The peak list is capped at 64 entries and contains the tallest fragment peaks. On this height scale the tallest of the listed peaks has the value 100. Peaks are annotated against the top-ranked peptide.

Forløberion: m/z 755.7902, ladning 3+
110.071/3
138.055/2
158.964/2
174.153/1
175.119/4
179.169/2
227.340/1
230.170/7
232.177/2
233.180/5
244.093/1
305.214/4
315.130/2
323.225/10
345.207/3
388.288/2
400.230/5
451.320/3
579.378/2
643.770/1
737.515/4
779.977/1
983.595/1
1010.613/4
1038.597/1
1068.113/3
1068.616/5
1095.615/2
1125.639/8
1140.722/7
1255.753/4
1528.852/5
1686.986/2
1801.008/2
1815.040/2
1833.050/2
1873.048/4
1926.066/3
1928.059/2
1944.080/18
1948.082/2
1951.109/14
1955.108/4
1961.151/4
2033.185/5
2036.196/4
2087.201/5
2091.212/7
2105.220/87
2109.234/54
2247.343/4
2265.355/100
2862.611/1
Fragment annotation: 2265.355: parent; 1125.639: b5; 1140.722: y4; 1528.852: y8; 1255.753: y5; 1010.613: b4; 305.214: intact tag; 737.515: b1; 451.320: y1; 1815.040: b8; 1686.986: b7; 579.378: y2
Rank 1: (+304.21)-K(+304.21)GTDDK(+304.21)EQK(+304.21)
Est. probability: 90%
Chemical formula: C74[13C]28H173N17[15N]8O30
Calculated monoisotopic mass: 2264.3482 Da
Explained intensity: 34%
Bonds covered: 5 of 8
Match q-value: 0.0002
Neutral mass: 2264.349 Da

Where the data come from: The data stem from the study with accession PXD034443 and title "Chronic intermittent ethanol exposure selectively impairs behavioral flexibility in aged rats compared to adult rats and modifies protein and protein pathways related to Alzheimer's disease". The sample under study is from Rattus norvegicus. Proteins were subjected to digestion with trypsin. Mass spectrometer used: Q Exactive HF.